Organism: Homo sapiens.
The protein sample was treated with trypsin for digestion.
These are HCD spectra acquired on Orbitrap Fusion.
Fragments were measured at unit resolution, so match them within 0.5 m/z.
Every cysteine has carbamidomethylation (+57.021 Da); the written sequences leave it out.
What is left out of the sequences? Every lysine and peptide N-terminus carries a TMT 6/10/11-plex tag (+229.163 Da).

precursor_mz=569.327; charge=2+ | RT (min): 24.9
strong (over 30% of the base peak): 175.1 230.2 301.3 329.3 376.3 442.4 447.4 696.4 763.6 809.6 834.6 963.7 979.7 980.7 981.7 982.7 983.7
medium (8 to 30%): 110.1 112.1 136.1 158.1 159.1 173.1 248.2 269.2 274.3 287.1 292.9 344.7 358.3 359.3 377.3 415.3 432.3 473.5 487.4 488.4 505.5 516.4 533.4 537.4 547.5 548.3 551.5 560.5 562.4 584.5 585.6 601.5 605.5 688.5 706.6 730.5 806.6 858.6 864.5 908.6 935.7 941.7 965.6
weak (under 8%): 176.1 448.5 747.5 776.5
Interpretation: VLYTGAER
ID confidence: 99%
Runners-up: none
Formula: C48[13C]4H85N12[15N]O15; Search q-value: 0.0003; From protein: Microprocessor complex subunit DGCR8 (DGCR8, Q8WYQ5); Order not shown by the fragments: none
Marked peaks: 175.1 -> y1, 809.6 -> y7, 763.6 -> b5, 329.3 -> b1, 301.3 -> a1, 963.7 -> b7, 442.4 -> b2, 834.6 -> b6, 696.4 -> y6, 605.5 -> b3, 706.6 -> b4, 560.5 -> precursor-H2O++, 533.4 -> y5, 806.6 -> a6, 136.1 -> immonium Y, 935.7 -> a7, 415.3 -> y4-NH3, 432.3 -> y4, 358.3 -> y3-NH3, 516.4 -> y5-NH3, 688.5 -> b4-H2O